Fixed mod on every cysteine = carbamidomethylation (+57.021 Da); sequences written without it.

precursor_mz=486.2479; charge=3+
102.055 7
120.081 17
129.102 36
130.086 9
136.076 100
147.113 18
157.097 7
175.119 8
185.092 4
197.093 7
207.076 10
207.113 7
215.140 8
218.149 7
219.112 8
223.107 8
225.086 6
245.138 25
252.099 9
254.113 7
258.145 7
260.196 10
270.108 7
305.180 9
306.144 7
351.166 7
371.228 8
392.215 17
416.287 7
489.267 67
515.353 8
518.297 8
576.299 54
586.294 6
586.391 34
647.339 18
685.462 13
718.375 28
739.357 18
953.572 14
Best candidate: KELFEAYSPSSAK
Confidence: secure, 99%
Other contenders: none found
Calculated monoisotopic mass: 1455.7246 Da
Mass error: -1.8 ppm
Backbone bonds with an ion: 11 of 12
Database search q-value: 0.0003
Source protein: RRM domain-containing protein (BJF96_g2511, A0A2J8FCL4)
Position in protein: 251-263
Species: Verticillium dahliae
Assigned peaks: immonium Y at 136.076; y5 at 489.267; y6 at 576.299; y1-H2O at 129.102; b6 at 718.375; y5++ at 245.138; b5 at 647.339; y7 at 739.357; y1 at 147.113; y4 at 392.215; immonium F at 120.081; y1-NH3 at 130.086; y3 at 305.180; b4 at 518.297; b3 at 371.228; b2 at 258.145; immonium E at 102.055; int. SP-CO at 157.097; y2 at 218.149; int. SP at 185.092

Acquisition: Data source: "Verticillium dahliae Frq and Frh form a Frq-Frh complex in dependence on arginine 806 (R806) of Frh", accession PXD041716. Derived from Verticillium dahliae JR2. Sample details: strain: JR2; material: mycelium; medium: simulated xylem medium; time: 2 days; extract: GFP pull-down eluate. The enzyme used for digestion was trypsin. Instrument used: Q Exactive HF. Note that fragments of known charge are reported as if singly charged.